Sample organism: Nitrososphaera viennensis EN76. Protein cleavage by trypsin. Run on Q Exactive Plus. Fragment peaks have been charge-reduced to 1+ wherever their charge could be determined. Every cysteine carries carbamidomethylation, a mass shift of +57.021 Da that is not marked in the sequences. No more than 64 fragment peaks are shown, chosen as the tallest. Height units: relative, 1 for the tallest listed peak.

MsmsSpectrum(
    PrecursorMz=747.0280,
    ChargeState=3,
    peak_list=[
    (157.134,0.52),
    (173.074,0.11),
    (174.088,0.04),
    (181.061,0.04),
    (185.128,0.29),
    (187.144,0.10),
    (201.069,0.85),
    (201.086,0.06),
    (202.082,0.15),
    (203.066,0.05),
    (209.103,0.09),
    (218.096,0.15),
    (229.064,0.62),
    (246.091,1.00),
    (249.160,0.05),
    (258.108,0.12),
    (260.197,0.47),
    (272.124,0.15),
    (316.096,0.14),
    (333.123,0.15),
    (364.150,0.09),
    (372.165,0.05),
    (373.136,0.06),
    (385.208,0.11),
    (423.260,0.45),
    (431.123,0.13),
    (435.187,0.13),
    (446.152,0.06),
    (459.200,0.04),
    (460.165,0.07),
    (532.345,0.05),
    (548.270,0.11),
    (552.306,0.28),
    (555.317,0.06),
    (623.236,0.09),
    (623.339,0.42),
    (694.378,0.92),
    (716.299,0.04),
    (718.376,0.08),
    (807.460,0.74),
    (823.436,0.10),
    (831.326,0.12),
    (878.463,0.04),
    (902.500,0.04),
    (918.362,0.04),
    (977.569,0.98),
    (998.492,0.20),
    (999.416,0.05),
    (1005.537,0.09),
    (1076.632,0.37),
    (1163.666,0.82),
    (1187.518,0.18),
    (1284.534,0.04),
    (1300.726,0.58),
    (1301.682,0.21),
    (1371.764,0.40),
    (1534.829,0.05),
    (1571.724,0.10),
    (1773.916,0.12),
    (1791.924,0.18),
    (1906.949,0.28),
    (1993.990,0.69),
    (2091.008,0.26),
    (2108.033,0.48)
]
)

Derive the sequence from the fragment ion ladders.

Precursor at m/z 747.0280 and 3+, hence neutral mass 2238.062 Da.

y series, reading in from the C-terminus, initial value water plus a proton (19.018):
y2 260.197: +241.179 = maybe K + L/I; order not shown
y3 423.260: +163.063 = Y
y4 552.306: +129.046 = E
y5 623.339: +71.033 = A
y6 694.378: +71.039 = A
y7 807.460: +113.082 = L/I
y9 977.569: +170.109 = maybe A + V, or G + L/I; order not shown
y10 1076.632: +99.063 = V
y11 1163.666: +87.034 = S
y12 1300.726: +137.060 = H
y13 1371.764: +71.038 = A
y14 1534.829: +163.065 = Y
y16 1791.924: +257.095 = maybe C(+57.02) + P, or E + Q; order not shown
y17 1906.949: +115.025 = D
y18 1993.990: +87.041 = S
y19 2108.033: +114.043 = N
MH+ minus the last y ion: 131.04 = M

Starting from a proton (1.007), the b series reads from the N-terminus:
b2 246.091: +245.084 = maybe M + N; order not shown
b3 333.123: +87.032 = S

Putting the steps together: MNSD<257.095>YAHSV<170.109>LAAEY<241.179>. This is not a full sequence. Any L could be I.

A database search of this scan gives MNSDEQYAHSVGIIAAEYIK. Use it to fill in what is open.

257.095: EQ, 257.101 by calculation
170.109: GI, 170.106 by calculation
241.179: IK, 241.179 by calculation
Calculated mass 2238.063 Da; observed 2238.062 Da.

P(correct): 0.99
Fragment assignments: internal-IA-CO = 157.134, internal-NS-CO = 174.088, internal-IA = 185.128, internal-AE = 201.086, internal-NS = 202.082, internal-SD = 203.066, internal-AH = 209.103, a2 = 218.096, b2-NH3 = 229.064, b2 = 246.091, internal-EQ = 258.108, y2 = 260.197, internal-AAE = 272.124, b3-NH3 = 316.096, b3 = 333.123, internal-AEY = 364.150, internal-YAH = 372.165, internal-DEQ = 373.136, internal-IAAE = 385.208, y3 = 423.260, b4-NH3 = 431.123, internal-AAEY = 435.187, internal-NSDE = 446.152, internal-YAHS = 459.200, internal-SDEQ = 460.165, y4 = 552.306, y5 = 623.339, y6 = 694.378, y7 = 807.460, y15-NH3²⁺ = 823.436, y9 = 977.569, y10 = 1076.632, y11 = 1163.666, y12 = 1300.726, y13 = 1371.764, y14 = 1534.829, y16-H2O = 1773.916, y16 = 1791.924, y17 = 1906.949, y18 = 1993.990, y19-NH3 = 2091.008, y19 = 2108.033